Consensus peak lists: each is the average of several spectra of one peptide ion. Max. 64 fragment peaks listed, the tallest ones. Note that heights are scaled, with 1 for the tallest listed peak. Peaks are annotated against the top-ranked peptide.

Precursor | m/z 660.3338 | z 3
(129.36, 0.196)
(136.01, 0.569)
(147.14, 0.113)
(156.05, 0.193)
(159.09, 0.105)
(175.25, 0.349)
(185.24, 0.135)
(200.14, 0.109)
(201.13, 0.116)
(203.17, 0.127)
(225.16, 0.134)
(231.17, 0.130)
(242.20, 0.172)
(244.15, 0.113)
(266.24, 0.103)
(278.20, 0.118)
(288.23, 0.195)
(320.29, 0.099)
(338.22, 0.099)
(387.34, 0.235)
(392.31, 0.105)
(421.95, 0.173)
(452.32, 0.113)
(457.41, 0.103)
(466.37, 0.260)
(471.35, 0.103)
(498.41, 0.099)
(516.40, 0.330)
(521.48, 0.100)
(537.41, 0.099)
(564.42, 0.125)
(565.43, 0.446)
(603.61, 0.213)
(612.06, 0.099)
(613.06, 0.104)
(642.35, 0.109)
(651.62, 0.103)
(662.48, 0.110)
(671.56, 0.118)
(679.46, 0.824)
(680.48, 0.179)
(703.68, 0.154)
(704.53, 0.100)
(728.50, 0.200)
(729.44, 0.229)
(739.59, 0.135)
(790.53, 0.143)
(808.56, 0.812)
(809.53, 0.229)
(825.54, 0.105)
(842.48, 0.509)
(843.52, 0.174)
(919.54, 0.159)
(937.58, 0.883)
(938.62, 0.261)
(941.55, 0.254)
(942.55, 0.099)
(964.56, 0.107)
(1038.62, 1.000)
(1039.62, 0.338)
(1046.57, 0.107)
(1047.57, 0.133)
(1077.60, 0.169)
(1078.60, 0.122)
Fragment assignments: 1038.62 = y8 | 937.58 = y7 | 679.46 = y5 | 808.56 = y6 | 136.01 = imm. Y | 842.48 = b7 | 565.43 = b5 | 175.25 = y1 | 1039.62 = y8 M+1 | 516.40 = y4 | 938.62 = y7 M+1 | 466.37 = b4 | 941.55 = b8 | 387.34 = y3 | 809.53 = y6 M+1 | 728.50 = b6 | 288.23 = y2 | 680.48 = y5 M+1 | 843.52 = b7 M+1 | 421.95 = b7(2+) | 919.54 = y7-H2O | 790.53 = y6-H2O | 662.48 = y5-NH3 | 825.54 = b7-NH3 | 471.35 = b8(2+) | 498.41 = y4-H2O | 942.55 = b8 M+1 | 537.41 = a5 | 320.29 = b3-H2O | 338.22 = b3
Possible sequences:
- ISHQVYNVTEEYEVLR (confidence 99%)
Elemental formula: C88H135N23O29 | Bond coverage: 13 of 15 | Residues the ladder does not order: I1-H3

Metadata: The sample comes from Zea mays. Peptide fragmentation: HCD. Expect fragment mass errors of up to 0.5 m/z.